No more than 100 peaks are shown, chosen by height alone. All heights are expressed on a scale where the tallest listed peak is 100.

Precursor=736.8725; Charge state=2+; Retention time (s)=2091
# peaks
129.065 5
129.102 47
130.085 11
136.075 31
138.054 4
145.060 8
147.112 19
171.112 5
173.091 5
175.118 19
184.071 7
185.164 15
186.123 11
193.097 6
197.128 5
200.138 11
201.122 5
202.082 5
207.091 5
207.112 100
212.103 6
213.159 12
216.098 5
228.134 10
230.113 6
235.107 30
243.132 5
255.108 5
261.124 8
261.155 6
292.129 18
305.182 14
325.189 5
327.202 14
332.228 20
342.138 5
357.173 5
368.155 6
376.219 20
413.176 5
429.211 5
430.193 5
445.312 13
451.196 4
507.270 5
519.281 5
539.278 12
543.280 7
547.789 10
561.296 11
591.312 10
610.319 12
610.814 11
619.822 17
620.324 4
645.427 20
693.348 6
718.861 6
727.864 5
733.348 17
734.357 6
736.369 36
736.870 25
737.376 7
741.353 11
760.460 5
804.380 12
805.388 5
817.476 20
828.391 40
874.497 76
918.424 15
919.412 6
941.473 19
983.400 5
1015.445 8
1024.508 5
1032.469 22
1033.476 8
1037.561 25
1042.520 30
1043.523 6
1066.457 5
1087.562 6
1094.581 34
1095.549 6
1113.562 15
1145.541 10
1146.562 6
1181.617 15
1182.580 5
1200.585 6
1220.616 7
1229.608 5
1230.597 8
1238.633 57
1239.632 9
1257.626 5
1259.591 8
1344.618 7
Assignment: SFGSGYGGN[Deamidated]SLLGKK (0.85); SFGSGYGGN[Deamidated]SILGKK (0.15)
Theoretical neutral mass: 1471.7307 Da
Precursor error: -0.2 ppm
Fragment annotation (top candidate): 147.112 -> y1+; 332.228 -> y3+; 445.312 -> y4+; 645.427 -> y6+; 760.460 -> y7+; 817.476 -> y8+; 874.497 -> y9+; 1037.561 -> y10+; 519.281 -> y10++; 1094.581 -> y11+; 547.789 -> y11++; 1181.617 -> y12+; 591.312 -> y12++; 1238.633 -> y13+; 619.822 -> y13++; 235.107 -> b2+; 292.129 -> b3+; 129.102 -> y1-H2O+; 130.085 -> y1-NH3+; 539.278 -> y11-NH3++; 1220.616 -> y13-H2O+; 207.112 -> a2+; 727.864 -> precursor-H2O++; 736.870 -> precursor++; 145.060 -> internal GS; 171.112 -> internal LG; 184.071 -> internal GSG-H2O; 186.123 -> internal GK; 201.122 -> internal SL; 202.082 -> internal GSG; 136.075 -> immonium Y; 620.324 -> y13++ 13C; 737.376 -> precursor++ 13C; 1239.632 -> y13+ 13C

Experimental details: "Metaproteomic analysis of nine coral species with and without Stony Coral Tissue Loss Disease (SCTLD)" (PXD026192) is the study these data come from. Conditions of this sample: organism: Dichocoenia stokesii; material: coral nubbin (tissue with skeleton). Cleaved with trypsin. Instrument for these spectra: Orbitrap Fusion Lumos.